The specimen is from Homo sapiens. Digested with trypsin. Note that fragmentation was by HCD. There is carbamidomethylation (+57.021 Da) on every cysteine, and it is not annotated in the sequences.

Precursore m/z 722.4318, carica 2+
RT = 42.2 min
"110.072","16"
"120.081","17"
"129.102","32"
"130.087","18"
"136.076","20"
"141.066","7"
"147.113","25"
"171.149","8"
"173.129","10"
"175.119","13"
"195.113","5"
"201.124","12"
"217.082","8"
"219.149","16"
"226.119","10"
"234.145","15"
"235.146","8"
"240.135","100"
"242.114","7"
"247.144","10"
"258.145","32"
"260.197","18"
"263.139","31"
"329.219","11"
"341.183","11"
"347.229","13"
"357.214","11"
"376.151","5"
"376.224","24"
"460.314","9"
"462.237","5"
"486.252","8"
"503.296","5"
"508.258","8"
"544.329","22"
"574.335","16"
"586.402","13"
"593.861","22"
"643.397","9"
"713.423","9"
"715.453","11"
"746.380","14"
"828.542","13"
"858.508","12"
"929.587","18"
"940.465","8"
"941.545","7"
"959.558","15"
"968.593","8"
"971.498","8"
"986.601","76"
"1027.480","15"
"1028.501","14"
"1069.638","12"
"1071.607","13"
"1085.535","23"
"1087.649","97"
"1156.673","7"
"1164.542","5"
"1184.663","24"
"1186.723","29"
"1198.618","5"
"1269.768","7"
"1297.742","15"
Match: GTVVTGTLERGILK (99%)
Formula: C63H114N18O20; Monoisotopic mass: 1442.8457 Da; Matched intensity: 60%; From protein: Elongation factor Tu, mitochondrial (TUFM, P49411); Protein's organism: Homo sapiens; Neutral mass: 1442.849 Da; Order not shown by the fragments: G1-T2, R10-I12
Assigned peaks:
"110.072","16" n/a
"120.081","17" n/a
"129.102","32" y1-H2O
"130.087","18" y1-NH3
"136.076","20" n/a
"141.066","7" b2-H2O
"147.113","25" y1
"171.149","8" n/a
"173.129","10" int. TV-CO
"175.119","13" n/a
"195.113","5" n/a
"201.124","12" int. TV
"217.082","8" n/a
"219.149","16" n/a
"226.119","10" n/a
"234.145","15" n/a
"235.146","8" n/a
"240.135","100" b3-H2O
"242.114","7" n/a
"247.144","10" n/a
"258.145","32" b3
"260.197","18" y2
"263.139","31" n/a
"329.219","11" a4
"341.183","11" n/a
"347.229","13" n/a
"357.214","11" b4
"376.151","5" n/a
"376.224","24" n/a
"460.314","9" n/a
"462.237","5" n/a
"486.252","8" n/a
"503.296","5" n/a
"508.258","8" n/a
"544.329","22" y10++
"574.335","16" n/a
"586.402","13" y5
"593.861","22" y11++
"643.397","9" y12++
"713.423","9" precursor-H2O++
"715.453","11" y6
"746.380","14" n/a
"828.542","13" y7
"858.508","12" n/a
"929.587","18" y8
"940.465","8" n/a
"941.545","7" n/a
"959.558","15" n/a
"968.593","8" y9-H2O
"971.498","8" n/a
"986.601","76" y9
"1027.480","15" n/a
"1028.501","14" n/a
"1069.638","12" y10-H2O
"1071.607","13" n/a
"1085.535","23" n/a
"1087.649","97" y10
"1156.673","7" a12
"1164.542","5" n/a
"1184.663","24" b12
"1186.723","29" y11
"1198.618","5" n/a
"1269.768","7" n/a
"1297.742","15" b13